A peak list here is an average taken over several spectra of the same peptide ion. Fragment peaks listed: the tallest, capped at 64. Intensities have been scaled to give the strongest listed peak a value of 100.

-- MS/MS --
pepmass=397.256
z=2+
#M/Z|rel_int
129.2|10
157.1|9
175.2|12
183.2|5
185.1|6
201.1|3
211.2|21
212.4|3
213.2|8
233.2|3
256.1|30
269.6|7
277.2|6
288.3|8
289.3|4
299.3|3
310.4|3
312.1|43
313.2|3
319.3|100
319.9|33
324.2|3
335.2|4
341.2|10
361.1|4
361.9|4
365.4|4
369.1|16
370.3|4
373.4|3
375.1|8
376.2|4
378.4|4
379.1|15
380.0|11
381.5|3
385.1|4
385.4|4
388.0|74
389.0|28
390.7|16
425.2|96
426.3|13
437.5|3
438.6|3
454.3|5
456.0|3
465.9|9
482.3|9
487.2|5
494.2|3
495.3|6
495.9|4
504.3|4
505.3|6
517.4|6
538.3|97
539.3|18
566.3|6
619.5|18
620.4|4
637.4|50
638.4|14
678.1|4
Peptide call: GVVLLHR (confidence 0.98)
Modified residues: none
Theoretical neutral mass: 792.4970 Da
Taxon: Schizosaccharomyces pombe
Order not shown by the fragments: G1-V2
Peak labels: 129.2 a2; 157.1 b2; 175.2 y1; 256.1 b3; 312.1 y2; 319.3 y5^2; 341.2 a4; 369.1 b4 or y6^2; 388.0 precursor-18^2; 425.2 y3; 426.3 y3 13C; 454.3 a5; 482.3 b5; 538.3 y4; 539.3 y4 13C; 619.5 b6; 637.4 y5; 638.4 y5 13C

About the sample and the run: The specimen is from Schizosaccharomyces pombe. MS/MS fragmentation: CID. The fragment scans are low resolution (about ±0.5 m/z).